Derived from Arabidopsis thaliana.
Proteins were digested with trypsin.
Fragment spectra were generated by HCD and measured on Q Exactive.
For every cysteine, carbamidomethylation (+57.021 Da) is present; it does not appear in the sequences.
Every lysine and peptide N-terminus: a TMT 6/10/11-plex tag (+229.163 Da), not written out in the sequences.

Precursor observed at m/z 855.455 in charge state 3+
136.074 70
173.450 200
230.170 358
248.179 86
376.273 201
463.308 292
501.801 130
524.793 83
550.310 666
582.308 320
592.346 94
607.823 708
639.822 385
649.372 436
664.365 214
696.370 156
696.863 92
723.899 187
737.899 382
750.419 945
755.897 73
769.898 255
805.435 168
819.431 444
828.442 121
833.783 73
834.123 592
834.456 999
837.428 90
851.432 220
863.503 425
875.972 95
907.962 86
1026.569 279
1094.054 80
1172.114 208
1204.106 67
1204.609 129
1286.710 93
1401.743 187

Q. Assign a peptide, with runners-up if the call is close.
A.
1. M[Oxidation]KEGQN[Deamidated]DIFYITGESK	95%

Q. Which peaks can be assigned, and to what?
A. imm. Y at 136.074; intact tag at 230.170; y1 at 376.273; y2 at 463.308; b5^2+ at 524.793; b6^2+ at 582.308; y3 at 592.346; b7^2+ at 639.822; y4 at 649.372; b8^2+ at 696.370; y5 at 750.419; b9^2+ at 769.898; precursor-64^3+ at 834.123; precursor-64^3+ isotope at 834.456; b10^2+ at 851.432; b3 at 863.503; b11^2+ at 907.962; y7 at 1026.569; y9 at 1286.710; y10 at 1401.743

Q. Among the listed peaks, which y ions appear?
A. y1, y2, y3, y4, y5, y7, y9 and y10.

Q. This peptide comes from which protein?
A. Heat shock protein 90-2 (HSP90-2, P55737), residues 455 to 470 (not unique: other genes encoding it, 6).

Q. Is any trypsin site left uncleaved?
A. Yes, 1: after K2.